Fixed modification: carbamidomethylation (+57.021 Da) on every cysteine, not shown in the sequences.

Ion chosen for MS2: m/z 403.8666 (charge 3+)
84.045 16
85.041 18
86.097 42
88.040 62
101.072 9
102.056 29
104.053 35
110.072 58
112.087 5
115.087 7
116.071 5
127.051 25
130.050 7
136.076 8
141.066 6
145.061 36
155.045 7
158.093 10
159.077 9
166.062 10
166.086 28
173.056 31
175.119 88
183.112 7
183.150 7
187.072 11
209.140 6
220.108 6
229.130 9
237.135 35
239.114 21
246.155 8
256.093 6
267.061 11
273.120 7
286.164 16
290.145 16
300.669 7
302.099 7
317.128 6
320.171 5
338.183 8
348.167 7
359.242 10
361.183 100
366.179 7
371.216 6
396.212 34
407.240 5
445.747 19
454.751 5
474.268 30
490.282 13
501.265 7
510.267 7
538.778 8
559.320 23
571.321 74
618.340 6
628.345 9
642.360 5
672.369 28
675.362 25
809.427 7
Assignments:
ion	m/z
imm E-H2O	84.05
imm L/I	86.10
a1	88.04
imm E	102.06
imm H	110.07
imm R-NH3	112.09
a2	145.06
b2-H2O	155.05
y1-NH3	158.09
GE-CO internal	159.08
b2	173.06
y1	175.12
GE internal	187.07
VH-CO internal	209.14
VH internal	237.14
HT internal	239.11
y2-NH3	273.12
y5++	286.16
y2	290.15
b3	302.10
VHT-H2O internal	320.17
VHT internal	338.18
EVH-H2O internal	348.17
y3	361.18
EVH internal	366.18
y7-H2O++	396.21
y8-H2O++	445.75
y8++	454.75
y4	474.27
y9-H2O++	510.27
y10-H2O++	538.78
y5	571.32
y6	672.37
y7	809.43
Potential peptides:
#1 DGEVHTPLADR (0.99)
Mods: none
Mass error: -0.5 ppm
Explained intensity: 72%
Bond coverage: 9 of 10
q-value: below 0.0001
Taxon: Paracoccus denitrificans
Precursor neutral mass: 1208.578 Da
Stretches of unproven order: D1-G2

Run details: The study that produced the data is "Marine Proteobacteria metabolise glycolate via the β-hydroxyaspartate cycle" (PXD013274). Species of origin: Paracoccus denitrificans PD1222. The sample: strain: PD1222; material: cells; time: mid-exponential phase; extract: SDS lysate, tryptic peptides (SP3). The proteins had been digested by trypsin. Which instrument? Q Exactive.